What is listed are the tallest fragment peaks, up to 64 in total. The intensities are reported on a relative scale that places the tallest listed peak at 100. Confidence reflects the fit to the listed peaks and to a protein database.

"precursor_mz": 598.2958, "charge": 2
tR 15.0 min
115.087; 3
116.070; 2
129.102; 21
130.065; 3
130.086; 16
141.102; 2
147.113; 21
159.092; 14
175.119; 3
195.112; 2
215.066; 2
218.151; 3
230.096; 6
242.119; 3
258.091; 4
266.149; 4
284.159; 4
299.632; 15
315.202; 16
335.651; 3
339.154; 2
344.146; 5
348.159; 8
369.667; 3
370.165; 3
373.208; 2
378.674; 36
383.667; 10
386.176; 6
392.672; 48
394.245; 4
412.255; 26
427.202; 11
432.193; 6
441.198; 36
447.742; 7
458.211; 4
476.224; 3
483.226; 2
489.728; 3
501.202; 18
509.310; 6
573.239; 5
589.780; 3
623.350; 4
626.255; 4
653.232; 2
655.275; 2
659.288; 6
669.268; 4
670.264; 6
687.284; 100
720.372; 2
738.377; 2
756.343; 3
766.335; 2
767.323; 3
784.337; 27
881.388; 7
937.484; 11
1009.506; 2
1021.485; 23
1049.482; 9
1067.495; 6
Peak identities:
mz,ion
147.113,y1
218.151,y2
315.202,y3
412.255,y4
509.310,y5
623.350,y7
738.377,y8
447.742,y9²⁺
1009.506,y10
458.211,b3
573.239,b4
687.284,b6
344.146,b6²⁺
784.337,b7
392.672,b7²⁺
881.388,b8
441.198,b8²⁺
489.728,b9²⁺
1049.482,b10
129.102,y1-H2O
130.086,y1-NH3
394.245,y4-H2O
720.372,y8-H2O
669.268,b6-H2O
670.264,b6-NH3
383.667,b7-H2O²⁺
432.193,b8-H2O²⁺
659.288,a6
756.343,a7
1021.485,a10
589.780,precursor-NH3²⁺
195.112,internal PP
266.149,internal PPA
386.176,internal RDGG
159.092,imm. W
Best candidate: WDRDGGPPPAK
Match confidence: firm
PTMs: none
Molecular formula: C53H78N16O16
Mass error: -0.9 ppm
Intensity explained: 73%
Bond coverage: 9 of 10
Stretches of unproven order: none

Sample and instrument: Fragmentation type: HCD. Sample: chemically synthesised peptides.